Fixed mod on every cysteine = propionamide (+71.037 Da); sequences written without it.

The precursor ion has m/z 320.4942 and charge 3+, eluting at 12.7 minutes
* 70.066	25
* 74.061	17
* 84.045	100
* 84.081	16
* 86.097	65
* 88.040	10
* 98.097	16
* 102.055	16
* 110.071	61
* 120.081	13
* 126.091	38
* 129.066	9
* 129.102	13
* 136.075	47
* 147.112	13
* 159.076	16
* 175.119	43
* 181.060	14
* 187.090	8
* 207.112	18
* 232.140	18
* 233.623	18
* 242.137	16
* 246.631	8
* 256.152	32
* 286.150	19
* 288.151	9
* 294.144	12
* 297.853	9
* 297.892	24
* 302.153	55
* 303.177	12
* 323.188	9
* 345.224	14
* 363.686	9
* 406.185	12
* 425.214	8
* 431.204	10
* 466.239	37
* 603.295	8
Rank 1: ENIHYQR
Certainty: 0.95
Next best: none
Modified residues: none | Mass error: -1.4 ppm | Explained intensity: 54% | Organism: Homo sapiens | Measured neutral mass: 958.461 Da
Peak identities: 84.045 (immonium E-H2O); 86.097 (immonium L/I); 102.055 (a1); 110.071 (immonium H); 136.075 (immonium Y); 175.119 (y1); 233.623 (y3^2); 286.150 (y2-NH3); 302.153 (y4^2); 303.177 (y2); 466.239 (y3); 603.295 (y4)

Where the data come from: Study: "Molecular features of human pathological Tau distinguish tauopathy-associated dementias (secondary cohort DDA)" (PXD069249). This one is from Homo sapiens. Brain homogenised, sarkosyl-insoluble fraction isolated, FASP digestion with trypsin, C18 desalting; nanoLC (120 min gradient, C18) on Q Exactive, label-free DDA with HCD. Sample conditions: material: brain tissue, Brodmann area 39; extract: sarkosyl-insoluble fraction; clinical group: corticobasal degeneration. The enzyme used for digestion was trypsin. Setup: Q Exactive HF, HCD.